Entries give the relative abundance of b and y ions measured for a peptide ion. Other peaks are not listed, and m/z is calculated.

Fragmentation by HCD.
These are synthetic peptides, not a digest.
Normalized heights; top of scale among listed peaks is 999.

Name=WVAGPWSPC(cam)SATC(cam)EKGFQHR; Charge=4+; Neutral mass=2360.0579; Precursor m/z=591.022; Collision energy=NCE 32
789.351 999 <y13^2> / 526.570 789 <y13^3> / 740.825 519 <y12^2> / 660.809 420 <y11^2> / 644.326 240 <y5> / 832.867 160 <y14^2> / 175.119 140 <y1> / 581.775 140 <y9^2> / 772.421 110 <y6> / 286.155 90 <b2>
617.293 90 <y10^2> / 511.266 70 <b5> / 697.346 70 <b6> / 440.236 60 <y3> / 901.464 60 <y7> / 531.251 50 <y8^2> / 587.305 50 <y4> / 1061.495 50 <y8> / 312.178 30 <y2> / 784.378 30 <b7>
1162.542 30 <y9> / 1320.611 30 <y11> / 386.714 20 <y6^2> / 414.214 20 <b4> / 925.907 20 <y15^2>
$$$$

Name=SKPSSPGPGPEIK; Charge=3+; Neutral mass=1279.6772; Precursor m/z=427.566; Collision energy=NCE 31
640.366 999 <y6> / 320.687 699 <y6^2> / 697.388 689 <y7> / 543.314 549 <y5> / 486.292 410 <y4> / 260.197 380 <y2> / 487.251 350 <b5> / 397.724 250 <y8^2> / 794.441 250 <y8> / 216.134 220 <b2>
147.113 190 <y1> / 157.097 110 <b3^2> / 400.219 70 <b4> / 533.282 70 <y11^2> / 968.505 70 <y10> / 243.650 60 <y4^2> / 446.730 60 <b10^2> / 881.473 60 <y9> / 244.129 50 <b5^2> / 292.656 40 <b6^2>
313.187 40 <b3> / 389.239 30 <y3> / 441.240 30 <y9^2> / 892.452 10 <b10>
$$$$

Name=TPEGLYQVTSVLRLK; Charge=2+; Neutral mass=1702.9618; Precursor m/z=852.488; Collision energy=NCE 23
753.438 999 <y13^2> / 816.530 999 <y7> / 1206.720 849 <y10> / 722.893 809 <b13^2> / 801.964 769 <y14^2> / 688.917 719 <y12^2> / 1043.657 679 <y9> / 779.435 629 <b14^2> / 915.599 599 <y8> / 498.256 549 <b5>
529.382 420 <y4> / 416.298 300 <y3> / 789.378 210 <b7> / 888.446 200 <b8> / 147.113 180 <y1> / 661.319 170 <b6> / 628.450 150 <y5> / 1175.594 140 <b11> / 199.108 120 <b2> / 260.197 120 <y2>
385.172 90 <b4>
$$$$

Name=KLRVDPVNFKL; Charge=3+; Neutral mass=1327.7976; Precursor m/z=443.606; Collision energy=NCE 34
306.695 999 <b5^2> / 260.197 818 <y2> / 612.383 818 <b5> / 132.102 454 <y1> / 521.308 454 <y4> / 355.221 363 <b6^2> / 404.756 318 <b7^2> / 461.777 318 <b8^2> / 922.547 318 <b8> / 717.429 227 <y6>
407.265 182 <y3> / 808.504 182 <b7> / 544.317 136 <y9^2> / 709.436 136 <b6> / 359.218 91 <y6^2> / 398.287 91 <b3> / 497.356 91 <b4> / 535.311 91 <b9^2> / 600.859 91 <y10^2> / 620.377 91 <y5>
$$$$

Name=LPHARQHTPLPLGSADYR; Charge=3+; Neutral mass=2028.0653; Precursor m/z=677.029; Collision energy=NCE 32
878.437 999 <y8> / 338.182 893 <y2> / 668.300 413 <y6> / 1088.573 373 <y10> / 471.257 320 <b8^2> / 439.722 226 <y8^2> / 781.384 226 <y7> / 175.119 186 <y1> / 211.144 186 <b2> / 576.325 186 <b10^2>
519.783 146 <b9^2> / 420.733 120 <b7^2> / 841.442 120 <y15^2> / 909.972 120 <y16^2> / 941.506 120 <b8> / 840.459 80 <b7> / 1151.643 80 <b10> / 611.278 53 <y5> / 958.498 53 <y17^2> / 991.521 53 <y9>
348.203 40 <b3> / 703.400 40 <b6> / 846.452 40 <b16^2> / 575.341 27 <b5> / 595.314 27 <y11^2> / 681.394 27 <b12^2> / 1038.559 13 <b9>
$$$$

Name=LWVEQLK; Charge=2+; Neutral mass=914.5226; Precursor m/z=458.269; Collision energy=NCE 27
616.366 999 <y5> / 300.171 280 <b2> / 802.446 270 <y6> / 517.298 150 <y4> / 388.255 50 <y3> / 260.197 40 <y2> / 401.727 40 <y6^2> / 147.113 20 <y1> / 656.340 10 <b5>
$$$$

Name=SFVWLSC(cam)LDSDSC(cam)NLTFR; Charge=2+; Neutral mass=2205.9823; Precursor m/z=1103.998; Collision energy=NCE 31
1574.657 999 <y13> / 334.176 669 <b3> / 235.108 659 <b2> / 1214.511 579 <y10> / 1099.484 460 <y9> / 897.425 420 <y7> / 520.255 400 <b4> / 1487.625 390 <y12> / 1687.741 340 <y14> / 1327.595 310 <y11>
423.235 280 <y3> / 633.340 230 <b5> / 175.119 170 <y1> / 322.187 150 <y2> / 1012.452 130 <y8> / 810.393 110 <y6> / 1873.821 90 <y15> / 650.362 80 <y5> / 1557.635 80 <b13> / 536.319 60 <y4>
720.372 60 <b6> / 937.414 40 <y15^2> / 787.832 30 <y13^2> / 880.402 30 <b7>
$$$$

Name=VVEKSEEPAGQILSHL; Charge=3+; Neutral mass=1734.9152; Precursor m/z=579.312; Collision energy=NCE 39
269.161 999 <y2> / 356.193 739 <y3> / 469.277 470 <y4> / 199.144 390 <b2> / 801.399 320 <b7> / 582.361 210 <y5> / 767.441 170 <y7> / 838.478 90 <y8> / 672.356 80 <b6> / 935.531 80 <y9>
328.187 60 <b3> / 468.269 60 <y9^2> / 132.102 50 <y1> / 543.314 50 <b5> / 456.282 40 <b4> / 401.203 30 <b7^2> / 449.729 30 <b8^2> / 710.420 30 <y6> / 1026.510 20 <b10> / 1280.648 20 <y12>
235.142 10 <y4^2> / 1154.569 10 <b11>
$$$$

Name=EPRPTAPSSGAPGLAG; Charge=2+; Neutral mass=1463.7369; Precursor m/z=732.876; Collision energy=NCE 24
414.235 999 <y5> / 1051.517 769 <b11> / 659.841 490 <b14^2> / 695.360 360 <b15^2> / 603.299 180 <b13^2> / 652.341 100 <b6> / 526.262 90 <b11^2> / 813.410 70 <y10> / 1205.591 50 <b13> / 923.458 40 <b9>
147.076 30 <y2> / 260.160 30 <y3> / 383.204 30 <b3> / 485.272 30 <y6> / 490.743 30 <b10^2> / 574.788 30 <b12^2> / 668.354 20 <y15^2> / 836.426 20 <b8> / 980.480 20 <b10> / 542.293 10 <y7>
581.304 10 <b5> / 1082.548 10 <y13> / 1318.675 10 <b14>
$$$$